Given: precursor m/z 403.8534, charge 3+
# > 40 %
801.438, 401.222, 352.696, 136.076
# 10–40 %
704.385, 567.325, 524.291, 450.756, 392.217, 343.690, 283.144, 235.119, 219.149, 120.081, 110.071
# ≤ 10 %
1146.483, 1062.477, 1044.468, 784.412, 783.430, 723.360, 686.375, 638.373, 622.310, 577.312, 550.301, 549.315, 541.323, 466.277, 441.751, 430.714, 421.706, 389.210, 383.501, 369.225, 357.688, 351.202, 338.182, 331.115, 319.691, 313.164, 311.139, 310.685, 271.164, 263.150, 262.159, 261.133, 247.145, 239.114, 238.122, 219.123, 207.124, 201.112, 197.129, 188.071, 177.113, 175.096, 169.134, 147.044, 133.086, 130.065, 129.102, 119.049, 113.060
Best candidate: FSDHTFRHY
Conf.: 98%
Modifications: none
Calculated monoisotopic mass: 1208.5363 Da
Precursor error: +1.7 ppm
Bonds covered: 5 of 8
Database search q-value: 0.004
Protein match: Integrator complex subunit 4 (INTS4, Q96HW7)
Organism: Homo sapiens
Precursor neutral mass: 1208.538 Da
Residues whose order the peaks leave open: S2-D3, R7-Y9
Fragment assignments:
Imm-H	110.071
Imm-F	120.081
Imm-Y	136.076
y3^2	238.122
y6-H2O^2	421.706
y6^2	430.714
y4	622.310
y5	723.360
y8-H2O	1044.468
y8	1062.477

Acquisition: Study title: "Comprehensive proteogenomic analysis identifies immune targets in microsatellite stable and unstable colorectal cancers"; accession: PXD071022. The specimen is from Homo sapiens. Recorded for this sample: material: primary tumor tissue (colon); clinical group: colorectal adenocarcinoma; extract: HLA class I peptides (W6/32 immunoprecipitation). Digestion: none; peptides measured without protease treatment. Instrument = Orbitrap Ascend.